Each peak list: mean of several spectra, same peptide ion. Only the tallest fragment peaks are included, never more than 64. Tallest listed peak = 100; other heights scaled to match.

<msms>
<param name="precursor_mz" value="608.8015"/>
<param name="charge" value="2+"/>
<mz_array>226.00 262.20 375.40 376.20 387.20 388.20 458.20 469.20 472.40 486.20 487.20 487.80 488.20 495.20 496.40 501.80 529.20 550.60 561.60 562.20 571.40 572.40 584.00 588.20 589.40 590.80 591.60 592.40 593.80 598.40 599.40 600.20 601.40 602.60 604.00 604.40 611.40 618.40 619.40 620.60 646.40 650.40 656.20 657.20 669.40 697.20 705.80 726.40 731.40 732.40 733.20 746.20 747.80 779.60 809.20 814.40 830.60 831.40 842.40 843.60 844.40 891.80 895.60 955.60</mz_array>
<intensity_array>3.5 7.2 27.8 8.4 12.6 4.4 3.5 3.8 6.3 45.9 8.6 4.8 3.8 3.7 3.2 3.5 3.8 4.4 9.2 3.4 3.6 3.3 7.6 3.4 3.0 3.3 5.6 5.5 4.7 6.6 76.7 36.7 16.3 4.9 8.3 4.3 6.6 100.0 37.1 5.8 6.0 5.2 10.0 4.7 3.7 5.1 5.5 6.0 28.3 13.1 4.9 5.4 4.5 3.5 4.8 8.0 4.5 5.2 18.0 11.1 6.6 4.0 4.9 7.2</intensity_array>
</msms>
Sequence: QVFENISHDK
Match probability: 90%
Chemical formula: C53H81N15O18
Share of listed intensity explained: 55%
Residues the ladder does not order: Q1-F3, E4-N5, S7-H8, D9-K10
Labelled peaks:
y2	262.20
y4	486.20
y5	599.40
y7	842.40
b3	375.40
b5	618.40
b6	731.40
b8	955.60
b3 13C	376.20
b5 13C	619.40
b6 13C	732.40
y7 13C	843.60

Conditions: Derived from Danio rerio. Peptide fragmentation: CID. Expect fragment mass errors of up to 0.5 m/z.